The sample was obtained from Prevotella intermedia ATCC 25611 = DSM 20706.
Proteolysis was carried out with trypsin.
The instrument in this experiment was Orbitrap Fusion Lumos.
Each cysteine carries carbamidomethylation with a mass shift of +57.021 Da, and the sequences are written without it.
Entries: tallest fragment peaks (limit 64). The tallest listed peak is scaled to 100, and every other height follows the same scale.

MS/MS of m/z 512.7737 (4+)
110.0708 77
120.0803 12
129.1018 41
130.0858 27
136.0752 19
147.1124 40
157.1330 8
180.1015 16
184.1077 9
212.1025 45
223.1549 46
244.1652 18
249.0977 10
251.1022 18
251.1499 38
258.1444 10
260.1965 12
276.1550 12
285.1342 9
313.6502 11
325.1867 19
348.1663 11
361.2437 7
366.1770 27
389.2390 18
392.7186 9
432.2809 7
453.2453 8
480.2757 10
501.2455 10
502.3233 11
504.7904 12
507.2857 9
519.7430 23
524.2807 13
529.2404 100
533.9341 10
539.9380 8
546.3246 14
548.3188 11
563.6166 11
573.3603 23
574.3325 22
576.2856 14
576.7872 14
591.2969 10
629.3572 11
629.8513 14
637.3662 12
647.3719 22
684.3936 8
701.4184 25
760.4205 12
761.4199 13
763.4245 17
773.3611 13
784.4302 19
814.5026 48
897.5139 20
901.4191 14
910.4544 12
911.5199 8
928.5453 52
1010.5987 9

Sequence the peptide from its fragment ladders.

Charge 4+ and m/z 512.7737 put the neutral mass of the precursor at 2047.066 Da.

Series: y; read from: C-terminus; start: water plus a proton (19.018):
y1 147.1124: +128.0946 = K
y2 260.1965: +113.0841 = L/I
y3 361.2437: +101.0472 = T
y4 432.2809: +71.0372 = A
y5 546.3246: +114.0437 = N
y6 647.3719: +101.0473 = T
y7 784.4302: +137.0583 = H
y8 897.5139: +113.0837 = L/I
y9 1010.5987: +113.0848 = L/I
Delta (MH+ - last y): 1037.47 = residues not identified by this step

Start at 1.007 (a proton) and follow the b series from the N-terminus:
b2 251.1499: +250.1426 = maybe H + L/I; order not shown
b3 366.1770: +115.0271 = D
b4 529.2404: +163.0634 = Y
b6 773.3611: +244.1207 = maybe F + P, or L/I + M; order not shown
b7 901.4191: +128.0580 = Q

Between the cleavages of b 901.4191 and y 1010.5987, by the precursor mass: 137.06 = H

Reading, N- to C-terminus: <250.1426>DY<244.1207>QHLLHTNATLK (unresolved stretches are given as masses). L = Leu or Ile.

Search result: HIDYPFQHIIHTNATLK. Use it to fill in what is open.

HI accounts for the 250.1426 gap (calc. 250.143).
PF accounts for the 244.1207 gap (calc. 244.121).
Peptide mass: 2047.064 Da (calculated).

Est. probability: 99%
Ion assignments: 110.0708: imm. H | 120.0803: imm. F | 129.1018: y1-H2O | 130.0858: y1-NH3 | 136.0752: imm. Y | 147.1124: y1 | 223.1549: a2 | 251.1499: b2 | 260.1965: y2 | 313.6502: b5 2+ | 348.1663: b3-H2O | 361.2437: y3 | 366.1770: b3 | 392.7186: y7 2+ | 432.2809: y4 | 501.2455: a4 | 507.2857: y13 3+ | 519.7430: b8 2+ | 529.2404: b4 | 546.3246: y5 | 574.3325: y10 2+ | 576.2856: b9 2+ | 576.7872: b9 2+ isotope | 629.3572: y6-H2O | 629.8513: y11-NH3 2+ | 647.3719: y6 | 760.4205: y13 2+ | 773.3611: b6 | 784.4302: y7 | 897.5139: y8 | 901.4191: b7 | 1010.5987: y9